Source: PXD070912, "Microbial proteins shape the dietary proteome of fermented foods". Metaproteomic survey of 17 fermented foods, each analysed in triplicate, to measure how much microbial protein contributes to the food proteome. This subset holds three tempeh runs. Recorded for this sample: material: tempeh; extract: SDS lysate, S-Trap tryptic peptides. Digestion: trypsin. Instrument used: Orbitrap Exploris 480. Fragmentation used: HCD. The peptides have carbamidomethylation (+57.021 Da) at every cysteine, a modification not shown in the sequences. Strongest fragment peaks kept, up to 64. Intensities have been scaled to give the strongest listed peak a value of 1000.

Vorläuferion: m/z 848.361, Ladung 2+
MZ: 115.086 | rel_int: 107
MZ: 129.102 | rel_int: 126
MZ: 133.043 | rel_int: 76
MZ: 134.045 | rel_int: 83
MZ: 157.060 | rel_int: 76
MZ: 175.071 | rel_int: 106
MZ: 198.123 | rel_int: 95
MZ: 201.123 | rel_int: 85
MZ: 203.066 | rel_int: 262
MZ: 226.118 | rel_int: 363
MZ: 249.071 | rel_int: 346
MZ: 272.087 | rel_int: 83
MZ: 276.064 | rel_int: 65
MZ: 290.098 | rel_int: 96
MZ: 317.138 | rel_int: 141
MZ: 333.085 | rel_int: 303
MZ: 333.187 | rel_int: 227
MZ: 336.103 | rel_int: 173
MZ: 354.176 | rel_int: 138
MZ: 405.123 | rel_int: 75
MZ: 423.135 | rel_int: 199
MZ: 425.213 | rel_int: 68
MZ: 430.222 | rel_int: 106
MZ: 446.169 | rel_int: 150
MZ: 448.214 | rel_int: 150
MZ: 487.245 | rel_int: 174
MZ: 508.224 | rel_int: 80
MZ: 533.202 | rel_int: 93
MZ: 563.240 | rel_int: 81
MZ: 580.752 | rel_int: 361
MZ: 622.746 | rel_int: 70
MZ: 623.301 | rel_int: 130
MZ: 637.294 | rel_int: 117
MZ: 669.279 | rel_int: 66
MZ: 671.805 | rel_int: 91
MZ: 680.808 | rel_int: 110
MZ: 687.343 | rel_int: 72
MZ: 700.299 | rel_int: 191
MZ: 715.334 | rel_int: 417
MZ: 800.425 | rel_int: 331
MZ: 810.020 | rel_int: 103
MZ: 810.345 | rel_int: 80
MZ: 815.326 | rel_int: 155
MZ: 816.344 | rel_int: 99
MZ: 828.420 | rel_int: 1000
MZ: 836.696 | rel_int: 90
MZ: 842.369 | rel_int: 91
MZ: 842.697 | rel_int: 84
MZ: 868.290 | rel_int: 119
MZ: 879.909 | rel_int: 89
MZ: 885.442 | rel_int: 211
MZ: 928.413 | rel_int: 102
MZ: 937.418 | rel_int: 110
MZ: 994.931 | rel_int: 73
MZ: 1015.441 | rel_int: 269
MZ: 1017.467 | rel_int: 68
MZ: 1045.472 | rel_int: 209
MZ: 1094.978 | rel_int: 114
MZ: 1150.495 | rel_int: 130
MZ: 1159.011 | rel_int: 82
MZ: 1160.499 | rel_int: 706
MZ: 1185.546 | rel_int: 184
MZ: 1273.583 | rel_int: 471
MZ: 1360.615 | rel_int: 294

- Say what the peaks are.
  134.045 y1 +D, 249.071 y2 +D, 336.103 y3 +S, 423.135 y4 +S, 868.290 y8, 317.138 b2 +CR, 430.222 b3 +L, 487.245 b4 +G, 715.334 b6 +PM, 828.420 b7 +I, 885.442 b8 +G, 1045.472 b9 +C, 1160.499 b10 +D, 580.752 b10++, 1273.583 b11 +L, 637.294 b11++, 1360.615 b12 +S, 680.808 b12++, 405.123 y4-H2O, 671.805 b12-H2O++, 133.043 a1, 687.343 a6, 800.425 a7, 157.060 internal SS-H2O, 175.071 internal SS, 201.123 internal LS, 203.066 internal SD, 272.087 internal SSD-H2O, 276.064 internal CD, 290.098 internal SSD, 333.085 internal GCD, 446.169 internal IGCD

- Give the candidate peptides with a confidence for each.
  CRLGPMIGCDLSSDD (0.99)

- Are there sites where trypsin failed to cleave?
  1, namely after R2.

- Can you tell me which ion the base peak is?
  At m/z 828.420: b7, corresponding to the first 7 residues (CRLGPMI), charge 1+.